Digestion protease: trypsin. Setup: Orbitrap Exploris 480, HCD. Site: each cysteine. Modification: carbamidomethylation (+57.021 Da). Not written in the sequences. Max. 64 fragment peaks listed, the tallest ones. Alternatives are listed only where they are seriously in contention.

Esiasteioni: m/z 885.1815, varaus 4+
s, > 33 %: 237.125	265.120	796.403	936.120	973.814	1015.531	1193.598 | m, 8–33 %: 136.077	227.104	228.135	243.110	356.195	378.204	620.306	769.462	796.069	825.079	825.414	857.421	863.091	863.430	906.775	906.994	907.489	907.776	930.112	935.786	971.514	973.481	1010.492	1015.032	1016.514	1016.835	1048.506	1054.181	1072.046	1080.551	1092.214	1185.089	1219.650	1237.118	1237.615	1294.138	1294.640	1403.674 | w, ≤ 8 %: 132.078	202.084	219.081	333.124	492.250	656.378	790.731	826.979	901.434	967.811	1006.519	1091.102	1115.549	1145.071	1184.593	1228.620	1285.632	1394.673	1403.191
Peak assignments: Imm-Y = 136.077 | int(NS) = 202.084 | int(SM) = 219.081 | int(PE) = 227.104 | int(IN) = 228.135 | a2 = 237.125 | int(NQ) = 243.110 | b2 = 265.120 | int(SMN) = 333.124 | int(INQ) = 356.195 | b3 = 378.204 | b4 = 492.250 | b5 = 620.306 | y10^2 = 656.378 | y12^2 = 769.462 | y19^3 = 796.069 | y19^3 isotope = 796.403 | y20^3 = 825.079 | y13^2 = 826.979 | y21^3 = 863.091 | y21^3 isotope = 863.430 | y22^3 = 906.775 | y14^2 = 906.994 | y14^2 isotope = 907.489 | y23^3 = 935.786 | y23^3 isotope = 936.120 | y15^2 = 971.514 | y24^3 = 973.481 | y24^3 isotope = 973.814 | y16-NH3^2 = 1006.519 | y16^2 = 1015.032 | y16^2 isotope = 1015.531 | y26^3 = 1054.181 | y17-NH3^2 = 1072.046 | y17^2 = 1080.551 | y18^2 = 1145.071 | y19-H2O^2 = 1184.593 | y19-NH3^2 = 1185.089 | y19^2 = 1193.598 | y20^2 = 1237.118 | y20^2 isotope = 1237.615 | y21-NH3^2 = 1285.632 | y21^2 = 1294.138 | y21^2 isotope = 1294.640 | y23-NH3^2 = 1394.673
Top candidate: TYINQLSMNSPEMSECDILHTLRWSSRLR (near certain)
Formula: C150H241N45O48S3
Bonds covered: 17 of 28
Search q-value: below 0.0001